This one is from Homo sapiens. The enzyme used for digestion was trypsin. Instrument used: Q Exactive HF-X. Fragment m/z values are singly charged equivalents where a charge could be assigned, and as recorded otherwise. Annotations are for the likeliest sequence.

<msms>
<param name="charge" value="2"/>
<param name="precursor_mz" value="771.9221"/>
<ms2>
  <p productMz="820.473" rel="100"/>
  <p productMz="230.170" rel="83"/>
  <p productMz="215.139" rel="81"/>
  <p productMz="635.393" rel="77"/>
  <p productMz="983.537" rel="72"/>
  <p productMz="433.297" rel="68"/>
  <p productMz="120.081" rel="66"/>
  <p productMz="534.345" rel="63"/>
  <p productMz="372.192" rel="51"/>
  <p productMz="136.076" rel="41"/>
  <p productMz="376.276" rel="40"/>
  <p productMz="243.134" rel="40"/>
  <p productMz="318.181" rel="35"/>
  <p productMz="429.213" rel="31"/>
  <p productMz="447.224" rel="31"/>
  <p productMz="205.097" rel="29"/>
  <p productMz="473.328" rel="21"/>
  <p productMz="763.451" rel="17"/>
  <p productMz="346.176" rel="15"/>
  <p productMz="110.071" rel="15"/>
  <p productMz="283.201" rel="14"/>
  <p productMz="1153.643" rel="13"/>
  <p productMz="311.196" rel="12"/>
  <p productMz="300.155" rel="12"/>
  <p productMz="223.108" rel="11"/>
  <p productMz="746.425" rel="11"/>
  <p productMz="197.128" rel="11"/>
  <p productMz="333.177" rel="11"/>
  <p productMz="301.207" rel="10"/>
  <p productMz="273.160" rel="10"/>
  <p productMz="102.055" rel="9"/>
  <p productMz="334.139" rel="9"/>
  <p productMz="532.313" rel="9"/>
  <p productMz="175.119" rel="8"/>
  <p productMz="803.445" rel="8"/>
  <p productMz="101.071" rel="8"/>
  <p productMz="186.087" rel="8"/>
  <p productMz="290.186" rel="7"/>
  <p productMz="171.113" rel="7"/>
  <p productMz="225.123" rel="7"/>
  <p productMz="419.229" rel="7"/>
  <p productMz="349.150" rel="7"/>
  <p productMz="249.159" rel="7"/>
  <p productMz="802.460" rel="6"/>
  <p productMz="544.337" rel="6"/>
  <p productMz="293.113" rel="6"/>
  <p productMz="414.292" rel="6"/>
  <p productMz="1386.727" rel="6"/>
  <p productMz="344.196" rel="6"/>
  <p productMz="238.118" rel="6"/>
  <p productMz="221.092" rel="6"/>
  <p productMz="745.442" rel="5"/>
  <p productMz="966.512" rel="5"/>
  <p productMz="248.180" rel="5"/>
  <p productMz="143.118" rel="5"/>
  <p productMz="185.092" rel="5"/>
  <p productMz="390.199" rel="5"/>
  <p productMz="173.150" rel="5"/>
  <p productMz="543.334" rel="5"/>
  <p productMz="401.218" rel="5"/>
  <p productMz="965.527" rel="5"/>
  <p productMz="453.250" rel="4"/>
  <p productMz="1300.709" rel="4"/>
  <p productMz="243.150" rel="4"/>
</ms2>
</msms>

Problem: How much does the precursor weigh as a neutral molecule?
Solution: M = (m/z − 1.00728) × 2 = 1541.830 Da.

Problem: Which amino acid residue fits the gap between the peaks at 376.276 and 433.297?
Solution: The two peaks differ by 57.021; this matches glycine (G), residue mass 57.021.

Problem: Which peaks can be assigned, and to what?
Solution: 101.071 (imm Q); 102.055 (a1); 120.081 (imm F); 136.076 (imm Y); 143.118 (internal GL-CO); 171.113 (internal GL); 186.087 (internal GQ); 205.097 (internal FG); 215.139 (a2); 221.092 (internal YG); 225.123 (b2-H2O); 230.170 (intact tag); 243.134 (b2); 318.181 (internal IFG); 349.150 (internal YGQ); 372.192 (b3-H2O); 376.276 (y1); 390.199 (b3); 419.229 (a4); 429.213 (b4-H2O); 433.297 (y2); 447.224 (b4); 534.345 (y3); 635.393 (y4); 745.442 (y5-H2O); 746.425 (y5-NH3); 763.451 (y5); 802.460 (y6-H2O); 803.445 (y6-NH3); 820.473 (y6); 965.527 (y7-H2O); 966.512 (y7-NH3); 983.537 (y7); 1153.643 (y9); 1300.709 (y10)

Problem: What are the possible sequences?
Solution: EIFGLYGQTTGK[TMT6plex]
Estimated probability: 0.99

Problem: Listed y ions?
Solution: y1, y2, y3, y4, y5, y6, y7, y9 and y10.

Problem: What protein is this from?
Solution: Small COPII coat GTPase SAR1A (SAR1A, Q9NR31), residues 149 to 160.

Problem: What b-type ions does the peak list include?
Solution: b2, b3 and b4.